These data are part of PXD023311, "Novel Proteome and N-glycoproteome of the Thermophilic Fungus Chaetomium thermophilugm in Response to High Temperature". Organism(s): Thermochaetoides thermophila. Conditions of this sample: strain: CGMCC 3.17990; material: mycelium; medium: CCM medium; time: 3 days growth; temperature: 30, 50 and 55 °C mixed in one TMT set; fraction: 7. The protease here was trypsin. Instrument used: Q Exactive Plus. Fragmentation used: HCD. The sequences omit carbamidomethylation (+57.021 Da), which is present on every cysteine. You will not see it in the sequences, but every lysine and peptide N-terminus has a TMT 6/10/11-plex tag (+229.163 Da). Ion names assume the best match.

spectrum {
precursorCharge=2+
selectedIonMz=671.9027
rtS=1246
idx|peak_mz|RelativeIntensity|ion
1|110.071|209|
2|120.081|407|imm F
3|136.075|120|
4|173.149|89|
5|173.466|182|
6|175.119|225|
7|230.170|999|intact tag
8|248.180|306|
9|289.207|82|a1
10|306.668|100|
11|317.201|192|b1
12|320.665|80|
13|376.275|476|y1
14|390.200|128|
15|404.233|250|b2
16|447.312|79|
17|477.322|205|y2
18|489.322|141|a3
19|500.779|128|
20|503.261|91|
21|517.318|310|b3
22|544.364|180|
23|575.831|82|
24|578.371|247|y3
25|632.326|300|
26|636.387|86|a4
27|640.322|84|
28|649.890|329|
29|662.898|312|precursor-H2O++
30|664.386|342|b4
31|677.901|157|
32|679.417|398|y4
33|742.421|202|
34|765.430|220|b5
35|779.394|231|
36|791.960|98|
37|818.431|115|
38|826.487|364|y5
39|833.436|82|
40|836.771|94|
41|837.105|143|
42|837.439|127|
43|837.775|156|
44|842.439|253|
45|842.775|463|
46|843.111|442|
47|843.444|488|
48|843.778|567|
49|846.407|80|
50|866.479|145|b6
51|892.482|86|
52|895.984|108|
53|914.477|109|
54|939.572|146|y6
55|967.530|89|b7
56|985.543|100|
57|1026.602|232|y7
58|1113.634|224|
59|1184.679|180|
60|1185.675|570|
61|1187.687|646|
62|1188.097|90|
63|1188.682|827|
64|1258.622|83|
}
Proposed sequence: SSLFTTTK (0.99)
Theoretical neutral mass: 1341.7910 Da
Error: -0.1 ppm
Bond coverage: 7 of 7
Taxon: Chaetomium thermophilum
Order not shown by the fragments: none